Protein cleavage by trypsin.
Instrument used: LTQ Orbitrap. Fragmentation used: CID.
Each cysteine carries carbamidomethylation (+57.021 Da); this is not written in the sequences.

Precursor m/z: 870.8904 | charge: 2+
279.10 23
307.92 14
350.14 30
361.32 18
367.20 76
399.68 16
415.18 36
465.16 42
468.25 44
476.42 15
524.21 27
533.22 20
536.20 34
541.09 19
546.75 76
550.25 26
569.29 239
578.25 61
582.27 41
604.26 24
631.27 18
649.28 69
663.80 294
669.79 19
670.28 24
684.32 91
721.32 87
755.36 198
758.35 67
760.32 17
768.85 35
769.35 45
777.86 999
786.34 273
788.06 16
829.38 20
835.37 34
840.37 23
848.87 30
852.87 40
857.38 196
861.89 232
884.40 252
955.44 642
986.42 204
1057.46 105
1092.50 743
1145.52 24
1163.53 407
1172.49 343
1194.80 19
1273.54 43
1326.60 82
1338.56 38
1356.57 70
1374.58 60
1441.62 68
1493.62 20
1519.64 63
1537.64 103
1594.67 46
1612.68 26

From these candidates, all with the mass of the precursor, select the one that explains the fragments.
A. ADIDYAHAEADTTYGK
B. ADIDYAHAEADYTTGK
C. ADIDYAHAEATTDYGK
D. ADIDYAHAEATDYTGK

Option: A; peptide: ADIDYAHAEADTTYGK. The b and y ions that match come to 29 for A, 25 for B, 25 for C and 25 for D.

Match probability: 0.99
Ion assignments:
ion	m/z
y3	367.20
y4	468.25
y5	569.29
y6	684.32
y7	755.36
y8	884.40
y9	955.44
y10	1092.50
y10^2	546.75
y11	1163.53
y11^2	582.27
y12	1326.60
y12^2	663.80
y13	1441.62
y13^2	721.32
y14^2	777.86
y15^2	835.37
b4	415.18
b5	578.25
b6	649.28
b7	786.34
b8	857.38
b9	986.42
b10	1057.46
b11	1172.49
b12	1273.54
b13	1374.58
b14	1537.64
b15	1594.67
y11-H2O	1145.52
y14-H2O^2	768.85
b6-H2O	631.27
b13-H2O	1356.57
b14-H2O	1519.64
b14-H2O^2	760.32
a5	550.25
a7	758.35
a8	829.38
precursor-H2O^2	861.89
internal DY	279.10
internal DYA	350.14
y14-H2O^2 iso1	769.35